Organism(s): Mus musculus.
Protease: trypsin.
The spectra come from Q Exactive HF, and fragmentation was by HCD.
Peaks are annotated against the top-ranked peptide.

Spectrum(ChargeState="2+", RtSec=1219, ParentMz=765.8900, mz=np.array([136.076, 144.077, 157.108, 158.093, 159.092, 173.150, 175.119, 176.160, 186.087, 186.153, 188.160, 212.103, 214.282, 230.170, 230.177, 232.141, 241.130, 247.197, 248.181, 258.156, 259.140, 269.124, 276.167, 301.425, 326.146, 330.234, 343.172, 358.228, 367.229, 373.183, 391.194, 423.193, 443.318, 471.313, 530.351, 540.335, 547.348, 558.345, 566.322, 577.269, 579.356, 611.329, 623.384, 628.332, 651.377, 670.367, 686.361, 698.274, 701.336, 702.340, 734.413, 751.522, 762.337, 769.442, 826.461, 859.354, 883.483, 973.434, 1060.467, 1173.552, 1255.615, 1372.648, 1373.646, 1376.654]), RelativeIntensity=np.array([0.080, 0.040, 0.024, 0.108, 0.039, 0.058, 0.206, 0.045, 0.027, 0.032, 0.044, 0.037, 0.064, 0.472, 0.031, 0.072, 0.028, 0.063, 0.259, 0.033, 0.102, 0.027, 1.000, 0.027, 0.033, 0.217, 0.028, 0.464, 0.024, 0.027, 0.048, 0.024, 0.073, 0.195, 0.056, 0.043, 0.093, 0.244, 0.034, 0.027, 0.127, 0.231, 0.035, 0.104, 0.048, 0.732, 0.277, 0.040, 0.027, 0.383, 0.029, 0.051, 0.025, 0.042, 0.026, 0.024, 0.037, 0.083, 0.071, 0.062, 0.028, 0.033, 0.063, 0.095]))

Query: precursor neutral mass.
That works out to 1529.765 Da: (m/z − 1.00728) × 2.

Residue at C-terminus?
R, that is, arginine.

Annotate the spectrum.
175.119 y(1), 276.167 y(2), 391.194 y(3), 762.337 y(7), 973.434 y(9), 1060.467 y(10), 1173.552 y(11), 358.228 b(1), 471.313 b(2), 558.345 b(3), 769.442 b(5), 826.461 b(6), 883.483 b(7), 1255.615 b(10), 157.108 y(1)-H2O, 158.093 y(1)-NH3, 258.156 y(2)-H2O, 259.140 y(2)-NH3, 373.183 y(3)-H2O, 859.354 y(8)-NH3, 540.335 b(3)-H2O, 330.234 a(1), 443.318 a(2), 530.351 a(3), 186.087 int GQ, 212.103 int PN, 269.124 int PNG, 326.146 int PNGG, 230.170 tag ion

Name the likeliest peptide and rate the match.
- (+229.16)-QLSPNGGQEDTR (near certain, 99%)